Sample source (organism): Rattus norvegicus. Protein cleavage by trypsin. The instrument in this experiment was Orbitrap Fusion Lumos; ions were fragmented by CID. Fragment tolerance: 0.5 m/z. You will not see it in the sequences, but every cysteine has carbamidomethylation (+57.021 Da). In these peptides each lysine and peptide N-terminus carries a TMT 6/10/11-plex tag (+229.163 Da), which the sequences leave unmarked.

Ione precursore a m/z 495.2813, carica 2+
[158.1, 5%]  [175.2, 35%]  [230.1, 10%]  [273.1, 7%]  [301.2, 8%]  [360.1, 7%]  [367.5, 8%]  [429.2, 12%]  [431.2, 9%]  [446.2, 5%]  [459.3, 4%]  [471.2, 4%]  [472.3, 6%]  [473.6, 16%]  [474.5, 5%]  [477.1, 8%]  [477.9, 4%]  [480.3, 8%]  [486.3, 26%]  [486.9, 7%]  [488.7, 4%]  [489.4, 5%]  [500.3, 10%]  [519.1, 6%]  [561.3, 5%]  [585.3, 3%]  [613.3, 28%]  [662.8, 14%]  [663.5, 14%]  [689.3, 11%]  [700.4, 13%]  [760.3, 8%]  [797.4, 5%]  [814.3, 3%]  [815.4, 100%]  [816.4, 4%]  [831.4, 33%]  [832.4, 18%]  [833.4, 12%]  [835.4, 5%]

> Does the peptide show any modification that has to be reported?
No.

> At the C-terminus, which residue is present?
Residue: arginine (R).

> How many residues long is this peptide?
7 amino acid residues.

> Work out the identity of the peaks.
175.2 y1, 561.3 y5, 689.3 y6, 301.2 b1, 429.2 b2, 500.3 b3, 613.3 b4, 700.4 b5, 815.4 b6, 158.1 y1-NH3, 360.1 y3-NH3, 797.4 b6-H2O, 585.3 a4, 486.3 p-H2O²⁺, 816.4 b6 M+1

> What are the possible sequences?
AQALSDR
Probability correct: 99%

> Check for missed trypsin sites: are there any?
Count: 0.